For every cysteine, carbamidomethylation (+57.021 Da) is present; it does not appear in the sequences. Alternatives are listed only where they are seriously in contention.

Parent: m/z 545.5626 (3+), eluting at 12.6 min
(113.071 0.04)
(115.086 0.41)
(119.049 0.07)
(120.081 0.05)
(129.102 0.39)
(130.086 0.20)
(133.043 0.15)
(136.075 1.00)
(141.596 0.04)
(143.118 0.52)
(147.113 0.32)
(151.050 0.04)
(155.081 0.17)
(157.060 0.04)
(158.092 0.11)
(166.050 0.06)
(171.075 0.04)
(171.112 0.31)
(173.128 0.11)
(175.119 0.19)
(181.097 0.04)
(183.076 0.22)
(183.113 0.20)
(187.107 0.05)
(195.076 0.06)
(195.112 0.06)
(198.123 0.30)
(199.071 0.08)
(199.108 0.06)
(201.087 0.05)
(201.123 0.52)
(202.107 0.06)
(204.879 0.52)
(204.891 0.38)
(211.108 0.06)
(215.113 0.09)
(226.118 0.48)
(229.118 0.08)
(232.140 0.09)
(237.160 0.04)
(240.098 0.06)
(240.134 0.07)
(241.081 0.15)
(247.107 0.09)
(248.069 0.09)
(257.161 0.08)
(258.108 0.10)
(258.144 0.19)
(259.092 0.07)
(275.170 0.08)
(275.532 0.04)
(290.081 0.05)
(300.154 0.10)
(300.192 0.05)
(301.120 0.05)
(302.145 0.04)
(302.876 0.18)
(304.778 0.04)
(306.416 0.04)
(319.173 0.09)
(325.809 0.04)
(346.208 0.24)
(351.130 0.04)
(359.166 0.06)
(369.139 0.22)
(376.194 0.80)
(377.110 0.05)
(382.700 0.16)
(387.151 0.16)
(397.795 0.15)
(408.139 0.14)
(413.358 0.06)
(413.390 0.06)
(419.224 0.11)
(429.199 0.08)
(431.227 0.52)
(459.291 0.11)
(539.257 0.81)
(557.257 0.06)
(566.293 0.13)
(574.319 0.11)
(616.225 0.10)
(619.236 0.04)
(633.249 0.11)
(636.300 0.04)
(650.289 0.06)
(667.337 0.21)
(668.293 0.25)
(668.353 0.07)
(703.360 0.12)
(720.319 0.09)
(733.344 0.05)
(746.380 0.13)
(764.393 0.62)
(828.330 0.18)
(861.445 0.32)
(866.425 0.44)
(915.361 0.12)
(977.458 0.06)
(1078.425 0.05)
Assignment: AVEEQYSCEYGSGR (prob. 99%)
Mods: only the fixed ones
Elemental formula: C67H99N19O27S
Calculated monoisotopic mass: 1633.6679 Da
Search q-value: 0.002
Measured neutral mass: 1633.666 Da
Cleavage: one end was not made by the enzyme
Order not shown by the fragments: A1-V2
Fragment annotation: Imm-Y = 136.075 | y(5) = 539.257 | y(4) = 376.194 | a(2) = 143.118 | b(2) = 171.112 | y(6) = 668.293 | internal-EEQ-H2O = 369.139 | y(1) = 175.119 | y(7) = 828.330 | internal-EEQ = 387.151 | Imm-C(cam) = 133.043 | y(8) = 915.361 | y(1)-NH3 = 158.092 | b(3) = 300.154 | y(3) = 319.173 | b(6) = 720.319 | y(2) = 232.140 | y(2)-NH3 = 215.113 | b(4) = 429.199 | y(6)-H2O = 650.289 | b(5) = 557.257 | y(4)-NH3 = 359.166 | y(9) = 1078.425 | internal-SCE = 377.110 | y(3)-NH3 = 302.145

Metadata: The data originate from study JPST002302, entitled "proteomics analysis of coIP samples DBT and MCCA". Sample origin: Mus musculus. Conditions of this sample: genotype: wild type; treatment: IgG control pull-down. The digestion used trypsin. MS instrument: Q Exactive | fragmentation: HCD.